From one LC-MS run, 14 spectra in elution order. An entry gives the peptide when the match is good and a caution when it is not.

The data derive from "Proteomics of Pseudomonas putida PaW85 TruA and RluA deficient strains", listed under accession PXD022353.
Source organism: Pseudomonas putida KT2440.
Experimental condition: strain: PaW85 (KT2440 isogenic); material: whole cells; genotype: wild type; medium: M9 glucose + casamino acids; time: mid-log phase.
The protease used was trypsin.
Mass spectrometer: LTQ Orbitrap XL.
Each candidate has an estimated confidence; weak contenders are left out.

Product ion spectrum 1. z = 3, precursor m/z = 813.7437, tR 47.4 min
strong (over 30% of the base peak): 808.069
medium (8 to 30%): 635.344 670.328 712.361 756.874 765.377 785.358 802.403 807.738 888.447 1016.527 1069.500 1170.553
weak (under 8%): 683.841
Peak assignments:
ion	m/z
b12^2	635.344
y6	670.328
y13^2	683.841
y14^2	712.361
parent-H2O^3	807.738
parent-NH3^3	808.069
b8	888.447
b9	1016.527
y10	1069.500
y11	1170.553
Best match: SRVC[Carbamidomethyl]QVTGKGPVTGN[Deamidated]NISHANNK
Posterior probability: 45%
Also possible: SRVC[Carbamidomethyl]QVTGKGPVTGNN[Deamidated]ISHANNK (30%); SRVC[Carbamidomethyl]QVTGKGPVTGNNISHANN[Deamidated]K (5%); SRVC[Carbamidomethyl]QVTGKGPVTGNNISHAN[Deamidated]NK (5%); none of these (15%)

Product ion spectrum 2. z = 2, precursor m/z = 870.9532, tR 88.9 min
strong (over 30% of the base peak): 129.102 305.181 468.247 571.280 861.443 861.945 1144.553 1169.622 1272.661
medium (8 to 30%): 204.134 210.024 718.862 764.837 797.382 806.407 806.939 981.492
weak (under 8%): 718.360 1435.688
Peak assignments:
ion	m/z
y1-H2O	129.102
y2	204.134
y3	305.181
y4	468.247
b5	571.280
b12^2	718.360
b12^2 iso1	718.862
b7	797.382
parent-H2O^2	861.443
parent-NH3^2	861.945
b9	981.492
b10	1144.553
y10	1169.622
b11	1272.661
Best match: EIGRDPELAYKYTGK with an M+1 precursor
Posterior probability: 99%
Also possible: none in contention
PTMs: none
Bonds covered: 7 of 14

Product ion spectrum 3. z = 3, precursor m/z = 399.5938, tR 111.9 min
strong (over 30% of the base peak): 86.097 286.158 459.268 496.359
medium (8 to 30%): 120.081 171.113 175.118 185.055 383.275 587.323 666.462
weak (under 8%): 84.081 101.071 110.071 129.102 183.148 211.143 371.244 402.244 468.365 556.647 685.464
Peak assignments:
ion	m/z
imm L/I	86.097
internal LG	171.113
y1	175.118
b3	383.275
y4	402.244
y5	459.268
a4	468.365
b4	496.359
y7	587.323
b6	666.462
Best match: RILILGAGGAVR with an M+1 precursor
Posterior probability: 70%
Also possible: RILLLGAGGAVR with an M+1 precursor (30%)

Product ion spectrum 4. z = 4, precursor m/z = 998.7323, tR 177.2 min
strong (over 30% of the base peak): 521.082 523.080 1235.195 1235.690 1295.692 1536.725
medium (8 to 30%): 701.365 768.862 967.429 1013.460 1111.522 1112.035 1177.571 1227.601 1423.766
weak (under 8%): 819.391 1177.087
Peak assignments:
ion	m/z
y14^2	768.862
y15^2	819.391
y8	967.429
b18^2	1013.460
b20-H2O^2	1111.522
b20-NH3^2	1112.035
b21^2	1177.087
b22^2	1227.601
y14	1536.725
Best match: KQFDPLTGSPLTHEAC[Carbamidomethyl]DQLTITPNSGTLTAEQFDEK with an M+2 precursor
Posterior probability: 60%
Also possible: none of these (40%)

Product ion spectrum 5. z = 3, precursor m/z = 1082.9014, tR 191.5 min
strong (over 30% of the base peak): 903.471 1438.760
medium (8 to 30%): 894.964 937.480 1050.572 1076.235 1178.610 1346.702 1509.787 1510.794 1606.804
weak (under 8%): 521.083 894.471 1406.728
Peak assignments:
ion	m/z
b17-H2O^2	894.471
b17-NH3^2	894.964
b17^2	903.471
b9	937.480
b10	1050.572
parent-NH3^3	1076.235
b11	1178.610
b13	1406.728
y12	1438.760
y13	1509.787
y13 iso1	1510.794
b15	1606.804
Best match: LSTNHGDIVLQLDAEKAPLTTENFVQYVK with an M+3 precursor
Posterior probability: 90%
Also possible: none in contention
PTMs: none
Bonds covered: 7 of 28

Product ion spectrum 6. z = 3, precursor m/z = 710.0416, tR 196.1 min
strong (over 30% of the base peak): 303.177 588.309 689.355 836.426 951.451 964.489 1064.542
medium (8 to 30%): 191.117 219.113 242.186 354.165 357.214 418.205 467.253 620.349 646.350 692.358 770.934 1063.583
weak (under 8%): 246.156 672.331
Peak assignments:
ion	m/z
b2	242.186
y2	303.177
y3	418.205
y5	588.309
b11^2	646.350
y6-NH3	672.331
y6	689.355
y7	836.426
y8	951.451
b9	1063.583
y9	1064.542
Best match: IKKPMNFGFLDFTGLDQR with an M+1 precursor
Posterior probability: 90%
Also possible: none in contention
PTMs: none
Bonds covered: 8 of 17

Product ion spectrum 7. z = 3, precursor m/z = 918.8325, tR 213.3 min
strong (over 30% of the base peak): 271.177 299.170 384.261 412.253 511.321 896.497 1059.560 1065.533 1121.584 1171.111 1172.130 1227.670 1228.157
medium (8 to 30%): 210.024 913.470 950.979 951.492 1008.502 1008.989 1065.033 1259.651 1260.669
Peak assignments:
ion	m/z
a4	271.177
b4	299.170
a5	384.261
b5	412.253
b6	511.321
y8	896.497
y17^2	950.979
y18^2	1008.502
y9	1059.560
y19^2	1065.033
y19^2 iso1	1065.533
y20^2	1121.584
y21^2	1171.111
y22^2	1227.670
y11	1259.651
Best match: GAGLLVILDHGNGYLSLYGHNQSLLK with an M+2 precursor
Posterior probability: 90%
Also possible: none in contention
PTMs: none
Bonds covered: 9 of 25

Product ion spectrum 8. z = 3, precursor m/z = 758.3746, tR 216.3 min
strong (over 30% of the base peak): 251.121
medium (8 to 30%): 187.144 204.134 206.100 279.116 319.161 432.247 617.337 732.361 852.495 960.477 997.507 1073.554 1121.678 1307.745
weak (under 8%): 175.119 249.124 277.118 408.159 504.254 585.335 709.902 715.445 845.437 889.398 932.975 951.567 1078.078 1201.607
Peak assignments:
ion	m/z
y2	204.134
internal FE-CO	249.124
a2	251.121
internal FE	277.118
b2	279.116
y3	319.161
b3	408.159
y4	432.247
y13-NH3^2	709.902
y7	715.445
y8	852.495
y17^2	932.975
y9	951.567
y18^2	997.507
y11	1121.678
y12	1307.745
Best match: MFEEDNAQWGLVHALVLDGK with an M+1 precursor
Posterior probability: 99%
Also possible: none in contention
PTMs: none
Bonds covered: 10 of 19

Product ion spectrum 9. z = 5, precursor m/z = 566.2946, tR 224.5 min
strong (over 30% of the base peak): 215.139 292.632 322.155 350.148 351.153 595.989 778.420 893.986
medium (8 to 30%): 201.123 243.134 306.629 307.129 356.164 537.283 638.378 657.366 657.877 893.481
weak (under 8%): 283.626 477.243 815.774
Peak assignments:
ion	m/z
b5^2	306.629
b5^2 iso1	307.129
b6^2	356.164
y16^3	595.989
y6	638.378
y12^2	657.366
y16^2	893.481
y16^2 iso1	893.986
Best match: HSHSYVESLPDFIKLAEAYGHVGIR with an M+2 precursor
Posterior probability: 25%
Also possible: none of these (75%)

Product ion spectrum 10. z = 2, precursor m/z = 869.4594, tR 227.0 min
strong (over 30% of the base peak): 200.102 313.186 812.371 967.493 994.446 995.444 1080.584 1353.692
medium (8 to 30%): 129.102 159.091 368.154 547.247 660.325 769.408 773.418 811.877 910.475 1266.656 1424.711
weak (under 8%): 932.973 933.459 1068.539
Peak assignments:
ion	m/z
imm W	159.091
b2	200.102
b3	313.186
y5	547.247
y6	660.325
y14^2	769.408
y7	773.418
y8	910.475
y9	967.493
y10	1080.584
y11	1266.656
y12	1353.692
y13	1424.711
Best match: AQLASWLGHLLGEEGR with an M+1 precursor
Posterior probability: 99%
Also possible: none in contention
PTMs: none
Bonds covered: 10 of 15

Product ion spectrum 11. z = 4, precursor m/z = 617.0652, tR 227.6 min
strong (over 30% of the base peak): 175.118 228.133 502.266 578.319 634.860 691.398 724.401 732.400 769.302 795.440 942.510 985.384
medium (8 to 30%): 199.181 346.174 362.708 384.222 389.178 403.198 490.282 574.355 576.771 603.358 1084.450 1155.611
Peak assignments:
ion	m/z
y1	175.118
internal LN	228.133
y6^2	362.708
y10^2	578.319
y11^2	634.860
y12^2	691.398
y6	724.401
b7	769.302
y7	795.440
y8	942.510
b9	985.384
b10	1084.450
y10	1155.611
Best match: HVN[Deamidated]TNSDSEVLLNVFAHELAVR
Posterior probability: 40%
Also possible: HVNTN[Deamidated]SDSEVLLNVFAHELAVR (40%); none of these (20%)

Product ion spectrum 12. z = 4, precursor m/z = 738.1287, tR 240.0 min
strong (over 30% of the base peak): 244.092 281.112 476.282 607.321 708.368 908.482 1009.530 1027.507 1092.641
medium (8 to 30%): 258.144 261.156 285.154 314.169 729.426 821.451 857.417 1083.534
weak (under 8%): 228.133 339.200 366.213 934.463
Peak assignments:
ion	m/z
internal VQ	228.133
internal QD	244.092
internal GVQ	285.154
b3	314.169
y4	476.282
y5	607.321
y6	708.368
y7	821.451
y8	908.482
y9	1009.530
b10-H2O	1027.507
Best match: VVDPQKASYGVQDFSFAVTSLTMTSLR with an M+2 precursor
Posterior probability: 90%
Also possible: none in contention
PTMs: none
Bonds covered: 7 of 26

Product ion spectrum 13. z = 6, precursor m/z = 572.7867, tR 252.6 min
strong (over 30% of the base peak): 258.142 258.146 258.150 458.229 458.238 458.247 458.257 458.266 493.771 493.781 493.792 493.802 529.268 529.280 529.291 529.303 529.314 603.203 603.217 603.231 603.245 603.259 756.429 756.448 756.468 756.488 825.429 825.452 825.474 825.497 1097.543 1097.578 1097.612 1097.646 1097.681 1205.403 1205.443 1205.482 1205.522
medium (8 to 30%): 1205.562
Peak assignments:
ion	m/z
y9^2	493.792
y5	529.303
y10^2	529.314
b12^2	603.245
y7	756.468
b12	1205.482
Best match: YASASHESGDAELIAEAVLNAADSAVMVKPDVAK with an M+2 precursor
Posterior probability: 55%
Also possible: none of these (45%)

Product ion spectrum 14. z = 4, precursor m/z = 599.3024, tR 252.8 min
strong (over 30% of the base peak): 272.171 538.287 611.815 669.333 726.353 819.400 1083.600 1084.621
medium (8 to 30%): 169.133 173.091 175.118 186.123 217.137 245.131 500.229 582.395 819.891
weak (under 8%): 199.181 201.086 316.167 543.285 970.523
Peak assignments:
ion	m/z
y1	175.118
a2	217.137
b2	245.131
b3	316.167
y9^2	538.287
y10^2	611.815
y11^2	669.333
y12^2	726.353
y13^2	819.400
Best match: LMALQQAWNDFGNEMISLRR with an M+1 precursor
Posterior probability: 90%
Also possible: none in contention
PTMs: none
Bonds covered: 8 of 19